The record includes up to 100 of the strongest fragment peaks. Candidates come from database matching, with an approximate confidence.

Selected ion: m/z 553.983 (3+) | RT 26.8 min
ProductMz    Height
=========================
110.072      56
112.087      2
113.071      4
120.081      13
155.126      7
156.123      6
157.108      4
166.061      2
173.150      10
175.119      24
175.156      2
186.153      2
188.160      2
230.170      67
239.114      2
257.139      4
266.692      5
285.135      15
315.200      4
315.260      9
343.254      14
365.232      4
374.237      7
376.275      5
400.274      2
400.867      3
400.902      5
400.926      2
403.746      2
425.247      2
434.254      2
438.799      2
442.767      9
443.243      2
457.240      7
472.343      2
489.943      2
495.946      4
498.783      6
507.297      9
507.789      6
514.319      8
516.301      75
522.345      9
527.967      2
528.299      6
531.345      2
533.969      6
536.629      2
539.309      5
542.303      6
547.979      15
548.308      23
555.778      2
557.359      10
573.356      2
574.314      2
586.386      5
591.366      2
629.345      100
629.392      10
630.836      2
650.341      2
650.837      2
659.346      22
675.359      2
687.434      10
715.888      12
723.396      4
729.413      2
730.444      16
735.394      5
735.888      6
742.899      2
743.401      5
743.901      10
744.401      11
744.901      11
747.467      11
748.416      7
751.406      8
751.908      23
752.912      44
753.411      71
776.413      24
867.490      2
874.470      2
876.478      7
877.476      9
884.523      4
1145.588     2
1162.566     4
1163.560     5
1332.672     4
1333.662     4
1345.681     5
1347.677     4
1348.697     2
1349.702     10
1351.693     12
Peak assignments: 175.119 y1 +R, 266.692 y2(2+) +K[TMT6plex], 747.467 y4 +TN, 374.237 y4(2+), 884.523 y5 +H, 442.767 y5(2+), 516.301 y6(2+) +F, 630.836 y8(2+) +ND, 659.346 y9(2+) +G, 343.254 b1 +[TMT6plex]-L, 400.274 b2 +G, 514.319 b3 +N, 629.345 b4 +D, 776.413 b5 +F, 457.240 b6(2+) +H, 157.108 y1-H2O, 629.392 y3-NH3, 315.200 y3-NH3(2+), 730.444 y4-NH3, 365.232 y4-H2O(2+), 434.254 y5-NH3(2+), 507.297 y6-H2O(2+), 507.789 y6-NH3(2+), 650.341 y9-H2O(2+), 650.837 y9-NH3(2+), 555.778 b8-H2O(2+), 315.260 a1, 748.416 a5, 547.979 precursor-H2O(3+), 548.308 precursor-NH3(3+), 239.114 int HT, 257.139 int FH-CO, 285.135 int FH, 573.356 int TNK[TMT6plex], 110.072 immonium H, 112.087 immonium R-NH3, 120.081 immonium F, 230.170 tag ion
Leading candidate: [TMT6plex]-LGNDFHTNK[TMT6plex]R
P(correct): 0.99
Also possible: none
Elemental formula: C67[13C]8H120N20[15N]2O20
Calculated monoisotopic mass: 1658.9258 Da
Cleavages seen: 8 of 9
Neutral mass: 1658.927 Da

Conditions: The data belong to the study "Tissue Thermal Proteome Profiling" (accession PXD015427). The analysed material came from Rattus norvegicus. The digest was prepared with trypsin. The peptide ions were fragmented by HCD; the mass spectrometer was Q Exactive.